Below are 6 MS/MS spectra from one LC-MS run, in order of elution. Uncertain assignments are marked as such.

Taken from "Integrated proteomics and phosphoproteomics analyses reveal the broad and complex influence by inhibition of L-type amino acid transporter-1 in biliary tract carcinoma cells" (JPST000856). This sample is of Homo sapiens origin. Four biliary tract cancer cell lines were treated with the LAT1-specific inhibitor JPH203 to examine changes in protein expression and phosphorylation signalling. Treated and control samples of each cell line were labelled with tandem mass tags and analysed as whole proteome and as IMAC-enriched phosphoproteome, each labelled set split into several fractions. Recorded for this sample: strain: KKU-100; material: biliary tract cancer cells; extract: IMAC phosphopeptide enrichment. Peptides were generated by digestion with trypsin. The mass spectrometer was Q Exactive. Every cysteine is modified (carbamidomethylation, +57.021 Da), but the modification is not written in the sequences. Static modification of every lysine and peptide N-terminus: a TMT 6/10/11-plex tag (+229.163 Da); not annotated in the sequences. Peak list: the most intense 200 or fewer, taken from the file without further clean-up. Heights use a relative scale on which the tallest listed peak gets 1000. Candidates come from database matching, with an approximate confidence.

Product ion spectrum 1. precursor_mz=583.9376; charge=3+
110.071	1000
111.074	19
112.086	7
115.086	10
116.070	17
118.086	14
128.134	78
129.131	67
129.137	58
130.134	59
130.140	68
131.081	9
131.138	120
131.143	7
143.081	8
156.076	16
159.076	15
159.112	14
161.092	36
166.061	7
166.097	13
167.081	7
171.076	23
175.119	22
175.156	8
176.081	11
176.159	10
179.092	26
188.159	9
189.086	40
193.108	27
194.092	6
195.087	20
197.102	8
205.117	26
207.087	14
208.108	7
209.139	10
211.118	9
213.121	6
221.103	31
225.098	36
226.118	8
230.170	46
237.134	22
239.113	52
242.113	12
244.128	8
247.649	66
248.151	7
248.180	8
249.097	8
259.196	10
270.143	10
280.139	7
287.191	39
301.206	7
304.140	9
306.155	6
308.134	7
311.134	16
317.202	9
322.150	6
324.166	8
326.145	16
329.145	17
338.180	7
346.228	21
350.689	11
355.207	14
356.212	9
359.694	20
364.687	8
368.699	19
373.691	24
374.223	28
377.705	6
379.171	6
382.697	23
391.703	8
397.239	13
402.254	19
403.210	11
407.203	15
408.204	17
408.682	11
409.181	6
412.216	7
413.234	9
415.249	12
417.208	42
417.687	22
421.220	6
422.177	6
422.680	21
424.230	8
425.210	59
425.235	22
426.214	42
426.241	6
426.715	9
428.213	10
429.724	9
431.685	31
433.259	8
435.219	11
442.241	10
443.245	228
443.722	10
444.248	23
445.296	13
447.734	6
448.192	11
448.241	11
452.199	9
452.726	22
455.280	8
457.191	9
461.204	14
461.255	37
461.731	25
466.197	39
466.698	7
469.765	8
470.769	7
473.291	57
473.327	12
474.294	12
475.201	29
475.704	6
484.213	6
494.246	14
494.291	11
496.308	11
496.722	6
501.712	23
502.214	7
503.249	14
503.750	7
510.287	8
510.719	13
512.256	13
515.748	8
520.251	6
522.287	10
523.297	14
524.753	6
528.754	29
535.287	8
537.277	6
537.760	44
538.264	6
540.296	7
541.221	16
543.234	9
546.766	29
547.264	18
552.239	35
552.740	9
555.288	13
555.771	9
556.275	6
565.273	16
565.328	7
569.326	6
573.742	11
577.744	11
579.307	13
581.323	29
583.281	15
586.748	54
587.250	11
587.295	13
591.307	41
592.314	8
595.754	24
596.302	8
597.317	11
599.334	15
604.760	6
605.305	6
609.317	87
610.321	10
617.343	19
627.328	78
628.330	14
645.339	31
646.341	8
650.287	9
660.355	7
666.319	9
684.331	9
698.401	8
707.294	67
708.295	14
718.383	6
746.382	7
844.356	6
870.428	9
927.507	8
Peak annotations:
118.09: y1 +V
205.12: y2 +S
287.19: b1 +G
374.22: b2 +S
541.22: b3 +S(ph)
431.69: b6^2+ +PSH
475.20: b7^2+ +S
510.72: b8^2+ +A
604.76: b10^2+ +TS
425.21: y4-18
870.43: y9-18
443.25: b3-98
540.30: b4-98
627.33: b5-98
707.29: b5-18
844.36: b6-18
382.70: b6-98^2+
422.68: b6-18^2+
466.20: b7-18^2+
461.73: b8-98^2+
501.71: b8-18^2+
512.26: b9-98^2+
552.24: b9-18^2+
555.77: b10-98^2+
595.75: b10-18^2+
259.20: a1
346.23: a2
131.08: int SA-28
159.08: int SA
161.09: int TS-28
171.08: int TS-18
189.09: int TS
197.10: int SH-28
207.09: int SH-18
209.14: int VH-28
211.12: int HT-28
221.10: int HT-18
225.10: int SH
237.13: int VH
239.11: int HT
304.14: int PSH-18
306.16: int SVH-18
308.13: int HTS-18
322.15: int PSH
324.17: int SVH
326.15: int HTS
338.18: int VHT
409.18: int PSHS
110.07: imm H
230.17: intact tag
128.13: reporter ion
129.13: reporter ion
129.14: reporter ion
130.13: reporter ion
130.14: reporter ion
131.14: reporter ion
131.14: reporter ion
111.07: imm H isotope
444.25: b3-98 isotope
466.70: b7-18^2+ isotope
475.70: b7^2+ isotope
502.21: b8-18^2+ isotope
552.74: b9-18^2+ isotope
556.28: b10-98^2+ isotope
628.33: b5-98 isotope
708.30: b5-18 isotope
Peptide: GSS(ph)PSHSATSVHTSV (prob. 0.80) / GSSPS(ph)HSATSVHTSV (prob. 0.10)
The doubt is over which residue is modified.
Protein match: Phosphatidylinositol-3-phosphate phosphatase MTMR1 (MTMR1, Q13613)

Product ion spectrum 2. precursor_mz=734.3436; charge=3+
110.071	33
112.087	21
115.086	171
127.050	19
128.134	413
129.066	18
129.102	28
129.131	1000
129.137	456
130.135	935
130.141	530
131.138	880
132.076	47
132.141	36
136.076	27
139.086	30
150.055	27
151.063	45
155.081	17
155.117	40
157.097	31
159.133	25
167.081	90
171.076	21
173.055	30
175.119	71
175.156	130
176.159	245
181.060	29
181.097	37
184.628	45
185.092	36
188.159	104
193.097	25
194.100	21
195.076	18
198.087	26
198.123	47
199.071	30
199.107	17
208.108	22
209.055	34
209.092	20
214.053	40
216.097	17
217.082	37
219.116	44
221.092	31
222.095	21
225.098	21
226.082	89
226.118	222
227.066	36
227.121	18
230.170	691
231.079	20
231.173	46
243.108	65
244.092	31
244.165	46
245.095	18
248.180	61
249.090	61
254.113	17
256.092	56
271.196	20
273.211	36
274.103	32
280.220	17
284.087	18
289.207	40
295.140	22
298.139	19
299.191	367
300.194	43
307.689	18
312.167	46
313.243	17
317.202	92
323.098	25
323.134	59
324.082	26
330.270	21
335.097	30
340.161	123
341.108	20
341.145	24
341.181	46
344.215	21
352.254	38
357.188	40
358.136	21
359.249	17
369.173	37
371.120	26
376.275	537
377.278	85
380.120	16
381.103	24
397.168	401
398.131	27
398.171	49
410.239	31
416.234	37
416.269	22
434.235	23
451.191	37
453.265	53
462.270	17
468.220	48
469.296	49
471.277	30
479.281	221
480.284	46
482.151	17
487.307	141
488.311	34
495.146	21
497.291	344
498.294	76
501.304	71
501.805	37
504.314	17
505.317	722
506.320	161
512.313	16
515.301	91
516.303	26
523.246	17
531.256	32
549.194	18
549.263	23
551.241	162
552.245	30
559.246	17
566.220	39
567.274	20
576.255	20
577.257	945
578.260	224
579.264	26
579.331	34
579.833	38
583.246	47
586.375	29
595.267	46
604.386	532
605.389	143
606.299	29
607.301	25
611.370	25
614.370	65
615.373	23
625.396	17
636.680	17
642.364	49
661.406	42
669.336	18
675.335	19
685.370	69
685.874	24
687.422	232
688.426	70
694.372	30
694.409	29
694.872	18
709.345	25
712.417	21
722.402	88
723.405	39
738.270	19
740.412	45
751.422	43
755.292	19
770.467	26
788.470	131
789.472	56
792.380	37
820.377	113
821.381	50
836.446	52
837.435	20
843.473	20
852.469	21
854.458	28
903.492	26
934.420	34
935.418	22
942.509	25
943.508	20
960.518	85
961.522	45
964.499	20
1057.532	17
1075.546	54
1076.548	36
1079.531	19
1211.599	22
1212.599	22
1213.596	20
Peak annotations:
376.28: y1 +K
505.32: y2 +E
604.39: y3 +V
751.42: y4 +M(ox)
852.47: y5 +T
397.17: b1 +S(ph)
595.27: b3 +PT
820.38: b5 +PQ
934.42: b6 +N
359.25: y1-17
487.31: y2-18
586.38: y3-18
687.42: y4-64
788.47: y5-64
903.49: y6-64
960.52: y7-64
1075.55: y8-64
497.29: b3-98
577.26: b3-18
722.40: b5-98
836.45: b6-98
964.50: b7-98
1079.53: b8-98
369.17: a1
567.27: a3
792.38: a5
173.06: int DG
181.10: int PT-18
198.12: int PQ-28
199.07: int DT-18
199.11: int PT
216.10: int QD-28
217.08: int DT
226.12: int PQ
231.08: int TM(ox)-18
243.11: int QN
244.09: int QD
249.09: int TM(ox)
256.09: int GDT-18
274.10: int GDT
340.16: int PQN
358.14: int NQD
468.22: int PQNQ
583.25: int PQNQD
230.17: intact tag
128.13: reporter ion
129.13: reporter ion
129.14: reporter ion
130.14: reporter ion
130.14: reporter ion
131.14: reporter ion
132.14: reporter ion isotope
227.12: int PQ isotope
231.17: intact tag isotope
377.28: y1 isotope
398.17: b1 isotope
488.31: y2-18 isotope
498.29: b3-98 isotope
506.32: y2 isotope
578.26: b3-18 isotope
579.26: b3-18 2nd isotope
605.39: y3 isotope
688.43: y4-64 isotope
723.41: b5-98 isotope
789.47: y5-64 isotope
821.38: b5 isotope
935.42: b6 isotope
961.52: y7-64 isotope
1076.55: y8-64 isotope
Peptide: S(ph)PTPQNQDGDTM(ox)VEK (prob. 0.90) / SPT(ph)PQNQDGDTM(ox)VEK (prob. 0.05)
The doubt is over which residue is modified.
Mods: phosphorylation on S1 and oxidation on M12
Protein match: Protein Aster-B (GRAMD1B, Q3KR37)
Order taken from the database: P2-T3, P4-Q5, Q7-D10

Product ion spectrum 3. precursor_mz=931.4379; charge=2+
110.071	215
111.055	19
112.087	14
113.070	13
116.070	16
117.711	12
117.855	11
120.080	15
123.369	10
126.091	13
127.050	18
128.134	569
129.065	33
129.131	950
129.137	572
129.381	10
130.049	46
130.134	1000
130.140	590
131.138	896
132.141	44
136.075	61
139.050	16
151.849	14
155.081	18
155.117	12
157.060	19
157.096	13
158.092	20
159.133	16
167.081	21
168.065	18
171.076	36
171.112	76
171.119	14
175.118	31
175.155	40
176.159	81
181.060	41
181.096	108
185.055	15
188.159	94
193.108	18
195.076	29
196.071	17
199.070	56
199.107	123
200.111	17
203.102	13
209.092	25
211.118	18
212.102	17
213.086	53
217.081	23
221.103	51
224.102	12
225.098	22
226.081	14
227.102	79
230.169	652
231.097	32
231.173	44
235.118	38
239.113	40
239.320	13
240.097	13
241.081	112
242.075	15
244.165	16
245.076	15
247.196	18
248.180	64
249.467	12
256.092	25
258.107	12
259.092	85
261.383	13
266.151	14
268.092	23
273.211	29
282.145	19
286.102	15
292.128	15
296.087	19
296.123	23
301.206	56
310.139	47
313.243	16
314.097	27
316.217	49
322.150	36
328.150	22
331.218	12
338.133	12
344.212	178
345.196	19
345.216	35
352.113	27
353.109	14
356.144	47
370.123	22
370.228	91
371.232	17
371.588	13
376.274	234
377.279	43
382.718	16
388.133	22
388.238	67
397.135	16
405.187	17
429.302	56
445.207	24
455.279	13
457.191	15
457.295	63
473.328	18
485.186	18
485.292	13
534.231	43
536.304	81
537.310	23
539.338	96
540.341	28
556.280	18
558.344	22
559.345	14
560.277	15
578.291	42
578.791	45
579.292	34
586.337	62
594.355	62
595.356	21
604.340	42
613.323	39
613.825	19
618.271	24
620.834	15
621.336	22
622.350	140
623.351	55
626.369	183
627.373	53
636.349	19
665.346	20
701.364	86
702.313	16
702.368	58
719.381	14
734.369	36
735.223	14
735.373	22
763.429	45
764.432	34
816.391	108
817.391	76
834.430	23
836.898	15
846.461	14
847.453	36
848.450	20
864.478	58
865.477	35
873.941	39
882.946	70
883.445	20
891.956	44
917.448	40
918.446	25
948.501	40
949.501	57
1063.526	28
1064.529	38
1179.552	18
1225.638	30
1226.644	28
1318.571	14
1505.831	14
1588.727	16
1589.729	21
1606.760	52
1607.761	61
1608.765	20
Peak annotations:
376.27: y1 +K
536.30: y2 +C
665.35: y3 +E
344.21: b1 +N
457.30: b2 +L
586.34: b3 +E
701.36: b4 +D
816.39: b5 +D
734.37: y4-98
847.45: y5-98
948.50: y6-98
1063.53: y7-98
316.22: a1
429.30: a2
558.34: a3
230.17: intact tag
128.13: reporter ion
129.13: reporter ion
129.14: reporter ion
130.13: reporter ion
130.14: reporter ion
131.14: reporter ion
132.14: reporter ion isotope
231.17: intact tag isotope
345.22: b1 isotope
377.28: y1 isotope
537.31: y2 isotope
559.35: a3 isotope
702.37: b4 isotope
735.37: y4-98 isotope
817.39: b5 isotope
848.45: y5-98 isotope
Peptide: NLEDDTLS(ph)ECK (prob. 0.99)
Mods: phosphorylation on S8
Protein match: Zinc finger protein 638 (ZNF638, Q14966)
Order taken from the database: T6-S8

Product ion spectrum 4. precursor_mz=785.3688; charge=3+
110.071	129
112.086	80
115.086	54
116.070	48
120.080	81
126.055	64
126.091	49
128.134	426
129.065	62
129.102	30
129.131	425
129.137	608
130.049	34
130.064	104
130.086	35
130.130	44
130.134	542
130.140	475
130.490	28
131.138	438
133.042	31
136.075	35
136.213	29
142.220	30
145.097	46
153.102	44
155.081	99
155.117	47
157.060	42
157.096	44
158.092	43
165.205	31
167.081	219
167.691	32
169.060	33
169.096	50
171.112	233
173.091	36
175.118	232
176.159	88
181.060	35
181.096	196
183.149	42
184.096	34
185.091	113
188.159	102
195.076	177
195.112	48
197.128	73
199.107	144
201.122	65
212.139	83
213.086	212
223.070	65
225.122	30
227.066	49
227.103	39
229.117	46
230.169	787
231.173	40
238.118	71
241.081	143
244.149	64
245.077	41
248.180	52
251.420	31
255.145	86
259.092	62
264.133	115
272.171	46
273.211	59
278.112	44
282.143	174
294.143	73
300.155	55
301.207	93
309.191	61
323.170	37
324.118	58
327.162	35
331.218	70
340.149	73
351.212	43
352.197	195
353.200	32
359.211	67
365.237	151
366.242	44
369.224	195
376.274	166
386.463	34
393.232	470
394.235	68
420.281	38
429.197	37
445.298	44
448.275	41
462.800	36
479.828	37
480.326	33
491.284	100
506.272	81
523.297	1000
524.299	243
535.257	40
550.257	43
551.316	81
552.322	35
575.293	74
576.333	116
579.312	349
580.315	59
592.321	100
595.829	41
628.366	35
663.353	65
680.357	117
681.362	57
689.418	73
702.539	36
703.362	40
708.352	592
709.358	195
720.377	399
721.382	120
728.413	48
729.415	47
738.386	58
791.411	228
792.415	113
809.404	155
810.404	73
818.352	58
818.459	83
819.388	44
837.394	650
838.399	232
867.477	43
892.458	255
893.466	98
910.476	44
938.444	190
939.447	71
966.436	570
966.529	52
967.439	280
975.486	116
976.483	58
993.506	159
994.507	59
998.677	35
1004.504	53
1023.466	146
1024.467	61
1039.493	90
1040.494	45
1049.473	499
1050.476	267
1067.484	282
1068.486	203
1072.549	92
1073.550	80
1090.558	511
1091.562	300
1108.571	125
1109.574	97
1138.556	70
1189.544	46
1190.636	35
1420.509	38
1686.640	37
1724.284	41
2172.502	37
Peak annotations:
175.12: y1 +R
272.17: y2 +P
369.22: y3 +P
523.30: y5 +PG
818.35: y8 +GAS(ph)
393.23: b1 +Y
579.31: b2 +W
708.35: b3 +E
837.39: b4 +E
966.44: b5 +E
1067.48: b6 +T
158.09: y1-17
255.15: y2-17
351.21: y3-18
352.20: y3-17
506.27: y5-17
592.32: y6-98
663.35: y7-98
720.38: y8-98
791.41: y9-98
892.46: y10-98
993.51: y11-98
1090.56: y12-98
819.39: b4-18
1049.47: b6-18
365.24: a1
551.32: a2
680.36: a3
809.40: a4
938.44: a5
1039.49: a6
129.07: int AG
145.10: int TA-28
155.08: int PG
171.11: int PT-28
173.09: int TA
181.10: int PT-18
195.11: int PP
197.13: int VP
199.11: int PT
201.12: int TV
241.08: int EE-18
259.09: int EE
282.14: int PTT-18
300.16: int PTT
112.09: imm R-17
136.08: imm Y
230.17: intact tag
128.13: reporter ion
129.13: reporter ion
129.14: reporter ion
130.13: reporter ion
130.13: reporter ion
130.14: reporter ion
131.14: reporter ion
231.17: intact tag isotope
353.20: y3-17 isotope
366.24: a1 isotope
394.24: b1 isotope
524.30: y5 isotope
552.32: a2 isotope
580.32: b2 isotope
681.36: a3 isotope
709.36: b3 isotope
721.38: y8-98 isotope
792.42: y9-98 isotope
810.40: a4 isotope
838.40: b4 isotope
893.47: y10-98 isotope
939.45: a5 isotope
967.44: b5 isotope
994.51: y11-98 isotope
1040.49: a6 isotope
1050.48: b6-18 isotope
1068.49: b6 isotope
1091.56: y12-98 isotope
Peptide: YWEEETVPTTAGAS(ph)PGPPR (prob. 0.99)
Mods: phosphorylation on S14
Protein match: WD repeat-containing protein 46 (WDR46, O15213)
Order taken from the database: V7-A11, G12-S14, P15-G16

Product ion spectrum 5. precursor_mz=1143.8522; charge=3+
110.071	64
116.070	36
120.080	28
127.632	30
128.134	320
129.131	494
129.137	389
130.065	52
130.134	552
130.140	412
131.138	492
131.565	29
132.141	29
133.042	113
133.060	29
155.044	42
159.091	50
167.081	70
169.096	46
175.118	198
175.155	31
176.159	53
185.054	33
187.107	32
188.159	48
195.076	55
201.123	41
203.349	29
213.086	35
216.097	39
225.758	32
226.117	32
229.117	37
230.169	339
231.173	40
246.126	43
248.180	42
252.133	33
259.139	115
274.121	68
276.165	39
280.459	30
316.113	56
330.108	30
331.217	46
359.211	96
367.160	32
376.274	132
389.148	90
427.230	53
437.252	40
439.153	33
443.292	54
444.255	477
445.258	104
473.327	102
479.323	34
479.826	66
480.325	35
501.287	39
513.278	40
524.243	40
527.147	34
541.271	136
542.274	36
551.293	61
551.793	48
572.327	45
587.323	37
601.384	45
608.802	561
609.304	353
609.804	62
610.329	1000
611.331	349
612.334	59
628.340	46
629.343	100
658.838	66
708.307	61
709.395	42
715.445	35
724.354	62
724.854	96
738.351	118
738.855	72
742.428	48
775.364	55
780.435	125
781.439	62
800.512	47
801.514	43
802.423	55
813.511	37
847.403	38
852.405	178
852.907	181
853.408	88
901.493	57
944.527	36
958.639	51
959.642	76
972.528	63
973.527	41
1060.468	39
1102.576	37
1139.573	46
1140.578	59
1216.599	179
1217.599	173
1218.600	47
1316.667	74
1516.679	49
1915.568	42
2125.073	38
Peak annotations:
175.12: y1 +R
276.17: y2 +T
444.26: y4 +PA
708.31: y6 +PS(ph)
443.29: b2 +GR
572.33: b3 +E
802.42: b5 +ET
901.49: b6 +V
972.53: b7 +A
551.29: b8^2+ +E
1216.60: b9 +D
608.80: b9^2+
738.35: b11^2+ +VC
852.41: b13^2+ +ID
259.14: y2-17
427.23: y4-17
513.28: y5-98
610.33: y6-98
709.40: y7-98
780.44: y8-98
1139.57: y12-98
944.53: a7
169.10: int PA
201.12: int TV
216.10: int SQ
229.12: int ID
246.13: int CI-28
274.12: int CI
316.11: int AED
389.15: int CID
133.04: imm C(cam)
230.17: intact tag
128.13: reporter ion
129.13: reporter ion
129.14: reporter ion
130.13: reporter ion
130.14: reporter ion
131.14: reporter ion
132.14: reporter ion isotope
231.17: intact tag isotope
445.26: y4 isotope
551.79: b8^2+ isotope
609.30: b9^2+ isotope
609.80: b9^2+ 2nd isotope
611.33: y6-98 isotope
612.33: y6-98 2nd isotope
738.86: b11^2+ isotope
781.44: y8-98 isotope
852.91: b13^2+ isotope
853.41: b13^2+ 2nd isotope
973.53: b7 isotope
1140.58: y12-98 isotope
1217.60: b9 isotope
1218.60: b9 2nd isotope
Peptide: GREETVAEDVCIDLTCDSGSQAVPS(ph)PATR (prob. 0.99)
Mods: phosphorylation on S25
Protein match: TP53-binding protein 1 (TP53BP1, Q12888)
Order taken from the database: G1-R2, E4-T5, V10-C11, I12-D13, L14-V23, P24-S25, P26-A27

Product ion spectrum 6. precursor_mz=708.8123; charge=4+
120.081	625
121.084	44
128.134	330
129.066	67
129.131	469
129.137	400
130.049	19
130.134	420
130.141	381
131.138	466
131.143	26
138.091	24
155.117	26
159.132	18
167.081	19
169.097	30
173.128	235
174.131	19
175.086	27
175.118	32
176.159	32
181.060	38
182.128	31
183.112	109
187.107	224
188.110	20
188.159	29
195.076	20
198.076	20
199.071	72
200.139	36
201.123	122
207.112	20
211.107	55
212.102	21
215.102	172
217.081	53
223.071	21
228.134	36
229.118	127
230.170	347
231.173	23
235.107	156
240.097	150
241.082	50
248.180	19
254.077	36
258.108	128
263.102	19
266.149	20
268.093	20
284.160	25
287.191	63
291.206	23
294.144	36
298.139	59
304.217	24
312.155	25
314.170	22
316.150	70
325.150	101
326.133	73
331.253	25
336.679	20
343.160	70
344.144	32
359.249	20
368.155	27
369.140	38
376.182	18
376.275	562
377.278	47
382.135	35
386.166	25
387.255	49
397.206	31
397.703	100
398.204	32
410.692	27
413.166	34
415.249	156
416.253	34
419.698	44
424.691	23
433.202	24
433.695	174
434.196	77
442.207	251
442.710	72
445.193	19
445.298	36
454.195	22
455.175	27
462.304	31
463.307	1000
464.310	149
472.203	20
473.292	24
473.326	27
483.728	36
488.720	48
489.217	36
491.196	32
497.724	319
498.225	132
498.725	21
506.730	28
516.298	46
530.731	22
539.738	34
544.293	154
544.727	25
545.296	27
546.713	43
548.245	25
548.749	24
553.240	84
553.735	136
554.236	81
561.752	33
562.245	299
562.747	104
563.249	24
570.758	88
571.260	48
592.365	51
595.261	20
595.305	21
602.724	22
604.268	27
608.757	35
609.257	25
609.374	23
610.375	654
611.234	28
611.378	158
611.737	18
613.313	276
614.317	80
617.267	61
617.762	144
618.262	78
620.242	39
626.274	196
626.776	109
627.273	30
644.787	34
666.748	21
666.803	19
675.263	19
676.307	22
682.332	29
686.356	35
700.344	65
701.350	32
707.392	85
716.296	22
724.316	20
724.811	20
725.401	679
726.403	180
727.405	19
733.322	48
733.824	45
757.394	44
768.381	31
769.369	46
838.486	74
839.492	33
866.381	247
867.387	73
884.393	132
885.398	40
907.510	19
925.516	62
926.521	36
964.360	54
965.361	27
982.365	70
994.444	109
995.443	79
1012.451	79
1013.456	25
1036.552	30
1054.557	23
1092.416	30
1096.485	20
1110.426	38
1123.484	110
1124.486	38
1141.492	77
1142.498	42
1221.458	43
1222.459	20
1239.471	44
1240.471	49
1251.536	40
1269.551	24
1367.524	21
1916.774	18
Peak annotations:
376.28: y1 +K
463.31: y2 +S
610.38: y3 +F
725.40: y4 +D
838.49: y5 +I
925.52: y6 +S
1054.56: y7 +E
287.19: b1 +G
415.25: b2 +Q
544.29: b3 +E
359.25: y1-17
445.30: y2-18
592.37: y3-18
707.39: y4-18
907.51: y6-18
1036.55: y7-18
613.31: b4-98
700.34: b5-98
982.37: b7-98
1110.43: b8-98
1239.47: b9-98
1367.52: b10-98
387.26: a2
516.30: a3
173.13: int SI-28
183.11: int SI-18
187.11: int VD-28
199.07: int ES-18
200.14: int QV-28
201.12: int SI
207.11: int FS-28
211.11: int VE-18
215.10: int VD
217.08: int ES
228.13: int QV
229.12: int VE
235.11: int FS
240.10: int QE-18
258.11: int QE
263.10: int DF
298.14: int VES-18
314.17: int VDV
316.15: int VES
326.13: int DVE-18
343.16: int QVD
344.14: int DVE
368.16: int QEQ-18
386.17: int QEQ
445.19: int ESID
472.20: int EQVD
120.08: imm F
230.17: intact tag
128.13: reporter ion
129.13: reporter ion
129.14: reporter ion
130.13: reporter ion
130.14: reporter ion
131.14: reporter ion
131.14: reporter ion
121.08: imm F isotope
174.13: int SI-28 isotope
188.11: int VD-28 isotope
231.17: intact tag isotope
377.28: y1 isotope
416.25: b2 isotope
464.31: y2 isotope
545.30: b3 isotope
611.38: y3 isotope
614.32: b4-98 isotope
701.35: b5-98 isotope
726.40: y4 isotope
727.41: y4 2nd isotope
839.49: y5 isotope
926.52: y6 isotope
1240.47: b9-98 isotope
Peptide: GQES(ph)SS(ph)DQEQVDVESIDFSK (prob. 0.75) / GQESS(ph)S(ph)DQEQVDVESIDFSK (prob. 0.20)
The doubt is over which residue is modified.
Protein match: Chromosome alignment-maintaining phosphoprotein 1 (CHAMP1, Q96JM3)